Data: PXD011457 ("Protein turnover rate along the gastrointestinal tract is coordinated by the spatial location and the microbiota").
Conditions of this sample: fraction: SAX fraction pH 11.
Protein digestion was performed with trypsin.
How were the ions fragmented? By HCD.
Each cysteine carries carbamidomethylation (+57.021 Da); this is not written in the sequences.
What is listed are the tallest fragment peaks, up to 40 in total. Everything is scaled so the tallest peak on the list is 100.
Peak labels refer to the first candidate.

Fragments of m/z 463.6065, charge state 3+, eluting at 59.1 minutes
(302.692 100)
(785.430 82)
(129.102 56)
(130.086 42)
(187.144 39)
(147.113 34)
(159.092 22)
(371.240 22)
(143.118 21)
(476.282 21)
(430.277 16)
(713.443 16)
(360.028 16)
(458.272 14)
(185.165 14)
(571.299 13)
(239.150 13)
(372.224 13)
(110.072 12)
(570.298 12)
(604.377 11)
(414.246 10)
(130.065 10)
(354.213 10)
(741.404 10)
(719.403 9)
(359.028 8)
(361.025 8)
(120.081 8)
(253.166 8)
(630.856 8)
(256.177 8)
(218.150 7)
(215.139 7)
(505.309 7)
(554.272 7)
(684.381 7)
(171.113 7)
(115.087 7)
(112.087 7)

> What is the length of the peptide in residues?
11 residues in total.

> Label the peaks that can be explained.
mz,ion
147.113,y1 +K
505.309,y4 +RTT
604.377,y5 +V
302.692,y5++
719.403,y6 +D
215.139,b2 +TI
371.240,b3 +R
785.430,b6 +IWD
129.102,y1-H2O
130.086,y1-NH3
354.213,b3-NH3
187.144,a2
256.177,int. VR
458.272,int. VRTT
571.299,int. RIWD
112.087,imm(R-NH3)
159.092,imm(W)

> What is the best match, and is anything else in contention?
TIRIWDVRTTK
Probability: 99%

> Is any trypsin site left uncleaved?
n = 2; after R3 and R8.

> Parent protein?
THO complex subunit 3 (Thoc3, Q8VE80), residues 123 to 133.